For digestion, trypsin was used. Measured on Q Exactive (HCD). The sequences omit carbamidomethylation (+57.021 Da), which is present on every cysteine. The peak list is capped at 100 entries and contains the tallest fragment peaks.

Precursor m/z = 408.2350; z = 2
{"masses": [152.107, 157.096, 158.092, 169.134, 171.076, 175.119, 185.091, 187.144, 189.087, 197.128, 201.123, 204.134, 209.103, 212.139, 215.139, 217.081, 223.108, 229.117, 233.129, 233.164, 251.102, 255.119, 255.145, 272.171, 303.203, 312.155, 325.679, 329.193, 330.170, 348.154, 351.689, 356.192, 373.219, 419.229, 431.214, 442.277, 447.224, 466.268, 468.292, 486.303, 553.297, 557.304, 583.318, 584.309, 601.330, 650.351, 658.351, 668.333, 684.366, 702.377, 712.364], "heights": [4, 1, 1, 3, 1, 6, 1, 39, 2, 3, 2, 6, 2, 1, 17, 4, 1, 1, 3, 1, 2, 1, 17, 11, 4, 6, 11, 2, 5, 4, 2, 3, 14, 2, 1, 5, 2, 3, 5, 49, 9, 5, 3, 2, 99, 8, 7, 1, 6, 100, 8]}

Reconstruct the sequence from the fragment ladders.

The precursor appears at m/z 408.2350 with charge 2+; its neutral mass is 814.455 Da.

Starting from water plus a proton (19.018), the y series reads from the C-terminus:
y1 175.119: +156.101 = R
y2 272.171: +97.052 = P
y3 373.219: +101.048 = T
y4 486.303: +113.084 = L/I
y5 601.330: +115.027 = D
y6 702.377: +101.047 = T
Remainder from the last y ion to MH+: 113.09 = L/I

The matched peptide reads ITDLTPR and has a calculated mass of 814.455 Da. The ladders do not distinguish L from I.

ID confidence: very strong, 99%
Peak labels:
158.092  y1-NH3
175.119  y1
187.144  a2
189.087  int. TD-CO
197.128  b2-H2O
201.123  int. DL-CO
215.139  b2
217.081  int. TD
229.117  int. DL
255.145  y2-NH3
272.171  y2
312.155  b3-H2O
351.689  y6(2+)
356.192  y3-NH3
373.219  y3
431.214  int. TDLT
468.292  y4-H2O
486.303  y4
583.318  y5-H2O
584.309  y5-NH3
601.330  y5
684.366  y6-H2O
702.377  y6